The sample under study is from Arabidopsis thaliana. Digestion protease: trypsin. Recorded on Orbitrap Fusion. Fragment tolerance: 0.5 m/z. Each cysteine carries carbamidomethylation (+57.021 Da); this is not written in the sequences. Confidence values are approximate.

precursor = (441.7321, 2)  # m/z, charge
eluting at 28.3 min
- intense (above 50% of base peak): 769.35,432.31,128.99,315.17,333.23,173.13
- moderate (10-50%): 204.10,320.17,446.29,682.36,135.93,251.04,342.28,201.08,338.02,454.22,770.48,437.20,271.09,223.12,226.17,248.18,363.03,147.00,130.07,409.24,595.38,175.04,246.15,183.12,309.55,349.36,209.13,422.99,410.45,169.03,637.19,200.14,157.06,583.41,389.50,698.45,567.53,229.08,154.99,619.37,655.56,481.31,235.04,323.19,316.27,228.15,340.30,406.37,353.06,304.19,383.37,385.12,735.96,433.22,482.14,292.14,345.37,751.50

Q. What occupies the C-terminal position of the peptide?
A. The residue is lysine (K).

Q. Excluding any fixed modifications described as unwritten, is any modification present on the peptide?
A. No, nothing to report.

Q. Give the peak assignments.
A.
ion	m/z
y1	147.00
y2	204.10
y3	333.23
y4	432.31
y5	595.38
y6	682.36
y7	769.35
b2	201.08
y1-H2O	128.99
y3-H2O	315.17
b2-H2O	183.12
a2	173.13
Imm-Y	135.93
y7 isotope	770.48

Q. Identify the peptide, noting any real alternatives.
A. ISSYVEGK
P(correct): 99%
Runners-up: -

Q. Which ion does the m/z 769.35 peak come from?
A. m/z 769.35 corresponds to y7, i.e. the last 7 residues (SSYVEGK), charge 1+.